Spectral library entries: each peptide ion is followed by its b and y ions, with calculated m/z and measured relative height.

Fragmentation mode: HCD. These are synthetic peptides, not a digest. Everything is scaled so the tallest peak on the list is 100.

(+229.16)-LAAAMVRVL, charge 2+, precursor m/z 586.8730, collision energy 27
132.102 4 <y1>, 231.170 15 <y2>, 343.254 61 <b1>, 387.271 7 <y3>, 414.291 26 <b2>, 471.791 100 <b7++>
485.328 16 <b3>, 486.340 6 <y4>, 521.326 51 <b8++>, 556.366 25 <b4>, 617.380 8 <y5>, 687.406 30 <b5>
688.417 18 <y6>, 759.455 19 <y7>, 786.474 9 <b6>, 830.492 48 <y8>

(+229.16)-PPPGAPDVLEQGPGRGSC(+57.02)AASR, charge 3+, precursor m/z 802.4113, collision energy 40
175.119 70 <y1>, 262.151 8 <y2>, 327.223 16 <b1>, 333.188 6 <y3>, 404.225 11 <y4>, 424.276 5 <b2>
509.746 4 <y10++>, 538.257 8 <y11++>, 564.256 7 <y5>, 578.350 22 <b4>, 602.286 37 <y12++>, 649.387 76 <b5>
651.288 6 <y6>, 666.807 4 <y13++>, 708.309 42 <y7>, 723.349 4 <y14++>, 772.884 100 <y15++>, 830.397 5 <y16++>
861.467 81 <b7>, 878.923 27 <y17++>, 914.442 11 <y18++>, 942.953 19 <y19++>, 960.535 30 <b8>, 991.479 53 <y20++>
1040.005 75 <y21++>, 1073.619 10 <b9>, 1116.057 21 <b21++>, 1202.662 9 <b10>

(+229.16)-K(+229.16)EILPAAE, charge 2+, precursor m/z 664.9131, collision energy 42
148.060 16 <y1>, 219.098 18 <y2>, 290.135 4 <y3>, 387.187 24 <y4>, 471.823 100 <b4++>, 500.271 2 <y5>
520.349 29 <b5++>, 555.868 29 <b6++>, 587.428 14 <b1>, 591.387 4 <b7++>, 716.471 49 <b2>, 829.555 29 <b3>
942.639 16 <b4>

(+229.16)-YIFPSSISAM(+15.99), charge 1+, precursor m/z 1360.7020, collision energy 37
166.053 3 <y1>, 237.090 2 <y2>, 324.122 2 <y3>, 393.234 100 <b1>, 506.318 89 <b2>, 653.386 56 <b3>
750.439 2 <b4>, 837.471 7 <b5>, 924.503 10 <b6>, 1037.587 3 <b7>, 1124.619 3 <b8>

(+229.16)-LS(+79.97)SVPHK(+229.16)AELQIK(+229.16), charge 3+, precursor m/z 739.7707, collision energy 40
343.254 48 <b1>, 376.276 100 <y1>, 489.360 34 <y2>, 617.418 33 <y3>, 644.424 21 <y7++>, 712.953 13 <y8++>
730.502 23 <y4>, 761.479 68 <y9++>, 811.014 4 <y10++>, 854.530 5 <y11++>, 859.545 20 <y5>, 930.582 33 <y6>
1521.952 4 <y9>

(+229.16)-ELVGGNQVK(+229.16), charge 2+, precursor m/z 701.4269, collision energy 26
359.213 43 <b1>, 376.276 41 <y1>, 472.297 42 <b2>, 475.344 17 <y2>, 571.365 62 <b3>, 628.387 13 <b4>
685.408 10 <b5>, 774.467 19 <y5>, 799.451 10 <b6>, 831.489 100 <y6>, 927.510 21 <b7>, 930.557 52 <y7>
1026.578 49 <b8>, 1043.641 47 <y8>

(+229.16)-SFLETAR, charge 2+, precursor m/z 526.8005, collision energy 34
175.119 100 <y1>, 317.202 22 <b1>, 347.204 56 <y3>, 464.271 33 <b2>, 577.355 44 <b3>, 589.330 11 <y5>
706.397 89 <b4>, 736.399 22 <y6>, 807.445 44 <b5>, 878.482 22 <b6>

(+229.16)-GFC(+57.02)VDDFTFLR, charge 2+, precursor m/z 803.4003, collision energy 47
175.119 100 <y1>, 287.192 44 <b1>, 288.203 16 <y2>, 434.260 32 <b2>, 435.271 13 <y3>, 536.319 5 <y4>
594.291 43 <b3>, 683.388 33 <y5>, 693.359 9 <b4>, 798.414 11 <y6>, 808.386 18 <b5>, 913.441 2 <y7>
923.413 47 <b6>, 1012.510 1 <y8>, 1070.481 4 <b7>, 1172.541 1 <y9>

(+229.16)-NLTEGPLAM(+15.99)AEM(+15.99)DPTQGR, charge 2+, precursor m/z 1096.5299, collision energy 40
175.119 6 <y1>, 232.140 3 <y2>, 344.213 28 <b1>, 360.199 5 <y3>, 457.297 15 <b2>, 461.247 1 <y4>
558.299 100 <y5>, 673.326 2 <y6>, 687.387 15 <b4>, 744.409 14 <b5>, 841.462 3 <b6>, 954.546 9 <b7>
1025.583 8 <b8>

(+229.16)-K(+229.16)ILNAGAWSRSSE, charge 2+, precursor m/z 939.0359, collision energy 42
148.060 12 <y1>, 235.092 7 <y2>, 322.124 5 <y3>, 478.226 8 <y4>, 528.352 59 <b6++>, 563.871 34 <b7++>
565.258 13 <y5>, 587.428 100 <b1>, 656.911 6 <b8++>, 700.512 19 <b2>, 751.337 7 <y6>, 813.596 14 <b3>
822.374 4 <y7>, 879.396 12 <y8>, 927.639 19 <b4>, 950.433 11 <y9>, 998.676 7 <b5>, 1055.698 17 <b6>
1064.476 7 <y10>, 1126.735 13 <b7>, 1177.560 12 <y11>, 1290.644 13 <y12>, 1399.846 4 <b9>

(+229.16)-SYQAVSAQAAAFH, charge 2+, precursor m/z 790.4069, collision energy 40
156.077 100 <y1>, 303.145 19 <y2>, 317.202 12 <b1>, 358.180 2 <y7++>, 374.182 4 <y3>, 445.219 2 <y4>
480.266 10 <b2>, 608.324 31 <b3>, 679.361 46 <b4>, 778.430 27 <b5>, 865.462 15 <b6>, 936.499 8 <b7>
1064.557 7 <b8>, 1135.594 4 <b9>, 1206.632 2 <b10>